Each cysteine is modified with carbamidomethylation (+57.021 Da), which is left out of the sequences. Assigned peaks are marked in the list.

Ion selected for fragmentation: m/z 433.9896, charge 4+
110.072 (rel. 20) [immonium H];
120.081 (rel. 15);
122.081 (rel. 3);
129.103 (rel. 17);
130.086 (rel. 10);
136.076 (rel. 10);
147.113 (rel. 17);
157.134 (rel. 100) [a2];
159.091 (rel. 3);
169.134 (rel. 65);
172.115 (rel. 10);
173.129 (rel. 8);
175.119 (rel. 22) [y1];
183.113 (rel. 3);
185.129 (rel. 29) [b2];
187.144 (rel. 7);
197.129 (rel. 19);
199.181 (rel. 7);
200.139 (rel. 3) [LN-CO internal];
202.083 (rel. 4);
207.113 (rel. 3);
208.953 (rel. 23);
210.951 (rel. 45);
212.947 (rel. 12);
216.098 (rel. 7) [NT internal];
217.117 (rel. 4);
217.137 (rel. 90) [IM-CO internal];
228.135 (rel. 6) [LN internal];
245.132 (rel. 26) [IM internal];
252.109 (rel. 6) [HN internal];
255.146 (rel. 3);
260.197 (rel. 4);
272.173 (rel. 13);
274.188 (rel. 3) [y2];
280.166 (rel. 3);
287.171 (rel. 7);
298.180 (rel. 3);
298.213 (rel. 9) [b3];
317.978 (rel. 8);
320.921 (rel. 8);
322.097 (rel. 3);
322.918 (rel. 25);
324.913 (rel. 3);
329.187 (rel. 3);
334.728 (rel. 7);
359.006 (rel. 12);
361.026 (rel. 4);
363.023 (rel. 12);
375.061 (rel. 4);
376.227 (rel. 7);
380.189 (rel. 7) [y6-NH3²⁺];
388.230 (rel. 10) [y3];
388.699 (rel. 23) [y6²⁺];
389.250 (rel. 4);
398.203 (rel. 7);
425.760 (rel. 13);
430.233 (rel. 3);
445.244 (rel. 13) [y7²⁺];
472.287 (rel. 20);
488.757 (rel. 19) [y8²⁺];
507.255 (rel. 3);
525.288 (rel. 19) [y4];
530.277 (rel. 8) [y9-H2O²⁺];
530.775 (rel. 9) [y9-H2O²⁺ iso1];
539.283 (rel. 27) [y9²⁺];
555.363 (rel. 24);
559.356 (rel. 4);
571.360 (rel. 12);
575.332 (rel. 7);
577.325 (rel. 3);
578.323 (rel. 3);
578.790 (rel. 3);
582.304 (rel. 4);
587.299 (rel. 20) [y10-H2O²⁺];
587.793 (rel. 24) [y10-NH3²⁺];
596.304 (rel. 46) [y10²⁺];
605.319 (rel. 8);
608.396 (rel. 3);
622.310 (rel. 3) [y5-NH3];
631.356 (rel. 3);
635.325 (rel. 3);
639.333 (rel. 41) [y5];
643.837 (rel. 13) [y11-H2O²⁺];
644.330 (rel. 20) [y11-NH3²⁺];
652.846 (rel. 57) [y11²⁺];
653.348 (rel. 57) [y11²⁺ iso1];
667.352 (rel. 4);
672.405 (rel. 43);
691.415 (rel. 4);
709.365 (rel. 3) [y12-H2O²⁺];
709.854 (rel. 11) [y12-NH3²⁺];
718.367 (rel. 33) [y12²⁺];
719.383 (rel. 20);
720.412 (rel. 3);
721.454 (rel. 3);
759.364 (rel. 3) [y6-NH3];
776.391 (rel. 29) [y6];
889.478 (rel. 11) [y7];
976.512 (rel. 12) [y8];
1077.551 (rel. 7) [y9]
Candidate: AIIMLNTSLHNHNVR [99%]
Modified residues: none | Theoretical neutral mass: 1731.9203 Da | Share of listed intensity explained: 58% | Bonds covered: 13 of 14 | Taxon: Homo sapiens | Measured neutral mass: 1731.929 Da

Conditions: Material from Homo sapiens was analysed. Fragmentation by HCD.